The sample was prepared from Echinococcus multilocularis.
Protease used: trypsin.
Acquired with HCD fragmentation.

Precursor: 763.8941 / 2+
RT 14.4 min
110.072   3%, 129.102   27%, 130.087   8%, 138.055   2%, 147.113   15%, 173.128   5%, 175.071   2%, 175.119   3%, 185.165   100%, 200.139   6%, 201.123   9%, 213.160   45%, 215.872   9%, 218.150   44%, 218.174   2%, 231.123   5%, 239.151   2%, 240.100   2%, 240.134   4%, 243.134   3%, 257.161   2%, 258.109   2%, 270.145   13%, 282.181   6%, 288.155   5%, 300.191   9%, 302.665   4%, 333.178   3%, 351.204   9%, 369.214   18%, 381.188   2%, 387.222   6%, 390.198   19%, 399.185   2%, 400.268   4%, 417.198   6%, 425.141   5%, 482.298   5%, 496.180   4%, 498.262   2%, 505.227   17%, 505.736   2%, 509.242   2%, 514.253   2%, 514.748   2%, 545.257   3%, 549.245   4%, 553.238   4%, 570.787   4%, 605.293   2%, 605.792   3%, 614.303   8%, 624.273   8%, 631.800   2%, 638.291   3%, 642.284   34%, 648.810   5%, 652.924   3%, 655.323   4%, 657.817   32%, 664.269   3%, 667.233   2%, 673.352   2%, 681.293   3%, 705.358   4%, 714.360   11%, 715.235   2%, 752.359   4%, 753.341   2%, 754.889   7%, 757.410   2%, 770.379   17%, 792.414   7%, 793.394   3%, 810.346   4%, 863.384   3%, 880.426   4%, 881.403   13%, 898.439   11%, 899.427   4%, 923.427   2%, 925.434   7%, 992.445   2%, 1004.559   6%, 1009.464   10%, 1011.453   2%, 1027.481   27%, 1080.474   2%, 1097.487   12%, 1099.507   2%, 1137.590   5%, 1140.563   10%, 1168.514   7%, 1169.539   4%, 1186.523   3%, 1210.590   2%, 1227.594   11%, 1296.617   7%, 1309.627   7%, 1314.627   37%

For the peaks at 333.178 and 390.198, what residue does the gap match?
Taking the difference yields 57.020, in agreement with glycine (G), residue mass 57.021.

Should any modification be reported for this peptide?
None.

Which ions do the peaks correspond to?
147.113 = y_1 +K, 218.150 = y_2 +A, 333.178 = y_3 +D, 390.198 = y_4 +G, 505.227 = y_5 +D, 642.284 = y_6 +H, 770.379 = y_7 +K, 898.439 = y_8 +Q, 1027.481 = y_9 +E, 1140.563 = y_10 +I, 570.787 = y_10++, 1227.594 = y_11 +S, 614.303 = y_11++, 1314.627 = y_12 +S, 657.817 = y_12++, 714.360 = y_13++ +I, 213.160 = b_2 +VI, 300.191 = b_3 +S, 387.222 = b_4 +S, 757.410 = b_7 +IEQ, 1137.590 = b_10 +KHD, 1309.627 = b_12 +GD, 655.323 = b_12++, 129.102 = y_1-H2O, 130.087 = y_1-NH3, 200.139 = y_2-H2O, 201.123 = y_2-NH3, 624.273 = y_6-H2O, 880.426 = y_8-H2O, 881.403 = y_8-NH3, 1009.464 = y_9-H2O, 605.293 = y_11-H2O++, 605.792 = y_11-NH3++, 1296.617 = y_12-H2O, 648.810 = y_12-H2O++, 705.358 = y_13-H2O++, 282.181 = b_3-H2O, 369.214 = b_4-H2O, 482.298 = b_5-H2O, 1004.559 = b_9-H2O, 185.165 = a_2, 754.889 = prec-H2O++, 175.071 = int(SS), 240.100 = int(EQ-H2O), 243.134 = int(IE), 257.161 = int(QK), 258.109 = int(EQ), 270.145 = int(ISS-H2O), 288.155 = int(ISS), 381.188 = int(KHD), 417.198 = int(SSIE), 425.141 = int(HDGD), 509.242 = int(QKHD), 110.072 = immonium H

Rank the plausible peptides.
1. VISSIEQKHDGDAK (firm)

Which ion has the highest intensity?
m/z 185.165 is a_2: the first 2 residues (VI), charge 1+, minus CO.